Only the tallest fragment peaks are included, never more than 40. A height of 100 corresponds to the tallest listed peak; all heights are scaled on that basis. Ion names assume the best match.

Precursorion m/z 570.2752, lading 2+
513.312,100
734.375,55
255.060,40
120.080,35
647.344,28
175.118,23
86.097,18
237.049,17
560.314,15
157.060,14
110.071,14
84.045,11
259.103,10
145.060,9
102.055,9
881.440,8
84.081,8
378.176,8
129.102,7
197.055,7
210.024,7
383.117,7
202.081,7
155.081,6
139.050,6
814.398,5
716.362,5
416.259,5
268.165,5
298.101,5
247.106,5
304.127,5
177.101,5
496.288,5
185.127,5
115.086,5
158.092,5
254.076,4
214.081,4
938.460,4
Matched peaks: immonium L/I (86.097), immonium F (120.080), b2 (145.060), y1-NH3 (158.092), y1 (175.118), b3 (202.081), int. GGSG (259.103), y7 (647.344), y10 (938.460)
Top hit: SGGSGFGSISGAR, 65%; alternatively anything else, 35%
Precursor neutral mass: 1138.536 Da

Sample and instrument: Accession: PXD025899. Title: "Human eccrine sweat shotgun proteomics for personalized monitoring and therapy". The sample was prepared from Homo sapiens. Recorded for this sample: material: eccrine sweat; clinical group: healthy. Digest: trypsin. Instrument for these spectra: Q Exactive Plus. Fragment peaks have been charge-reduced to 1+ wherever their charge could be determined.